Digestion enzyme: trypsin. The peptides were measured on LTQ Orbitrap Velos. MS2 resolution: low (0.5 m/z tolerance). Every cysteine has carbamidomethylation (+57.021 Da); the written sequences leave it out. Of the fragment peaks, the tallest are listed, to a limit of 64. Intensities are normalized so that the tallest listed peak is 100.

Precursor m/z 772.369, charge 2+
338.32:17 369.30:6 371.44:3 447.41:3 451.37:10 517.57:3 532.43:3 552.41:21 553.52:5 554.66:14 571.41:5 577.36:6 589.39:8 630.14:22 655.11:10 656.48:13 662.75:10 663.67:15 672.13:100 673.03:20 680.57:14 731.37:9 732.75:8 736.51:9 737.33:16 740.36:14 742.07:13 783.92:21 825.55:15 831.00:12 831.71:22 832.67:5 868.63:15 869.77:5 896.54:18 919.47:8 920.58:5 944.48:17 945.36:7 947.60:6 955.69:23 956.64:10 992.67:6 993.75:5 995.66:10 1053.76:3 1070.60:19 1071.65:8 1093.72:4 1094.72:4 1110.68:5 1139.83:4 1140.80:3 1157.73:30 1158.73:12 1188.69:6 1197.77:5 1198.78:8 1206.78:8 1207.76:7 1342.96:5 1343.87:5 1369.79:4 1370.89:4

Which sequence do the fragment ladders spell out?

The precursor is at m/z 772.369, its charge is 2+, and its neutral mass is 1542.723 Da.

Here is the y series, read from the C-terminus and starting from water plus a proton (19.018):
y2 338.32: +319.30 = a gap consistent with R + Y
y3 451.37: +113.05 = L/I
y4 552.41: +101.04 = T
y5 680.57: +128.16 = K/Q
y7 868.63: +188.06 = a gap consistent with G + M, or S + T
y8 955.69: +87.06 = S
y9 1070.60: +114.91 = D
y10 1157.73: +87.13 = S
y11 1343.87: +186.14 = W
Interval from the last y ion to the full peptide (MH+): 199.86 = a gap consistent with A + E, or L/I + S, or T + V

b series from the N-terminal end, starting value H+ (1.007):
b? 589.39: +588.38 = an unread stretch
b? 992.67: +403.28 = an unread stretch
b? 1093.72: +101.05 = T
b? 1206.78: +113.06 = L/I
b? 1369.79: +163.01 = Y
Whole peptide (MH+, less water) minus the last b ion: 155.93 = R

Putting the steps together: (199.86 Da)WSDS(188.06 Da)(K/Q)TLYR. This is not a full sequence. Read L as L or I.

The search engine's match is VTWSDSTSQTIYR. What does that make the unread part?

VT accounts for the 199.86 gap (calc. 200.116).
TS accounts for the 188.06 gap (calc. 188.080).
Its calculated mass is 1542.731 Da, and the precursor gives 1542.723.

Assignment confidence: 99%
Ions assigned:
* 338.32 = y2+
* 369.30 = b3-H2O+
* 451.37 = y3+
* 552.41 = y4+
* 553.52 = y4+ iso1
* 571.41 = b5-H2O+
* 589.39 = b5+
* 672.13 = y11++
* 680.57 = y5+
* 868.63 = y7+
* 869.77 = y7+ iso1
* 955.69 = y8+
* 956.64 = y8+ iso1
* 992.67 = b9+
* 1070.60 = y9+
* 1071.65 = y9+ iso1
* 1093.72 = b10+
* 1139.83 = y10-H2O+
* 1140.80 = y10-H2O+ iso1
* 1157.73 = y10+
* 1158.73 = y10+ iso1
* 1188.69 = b11-H2O+
* 1206.78 = b11+
* 1207.76 = b11+ iso1
* 1343.87 = y11+
* 1369.79 = b12+
* 1370.89 = b12+ iso1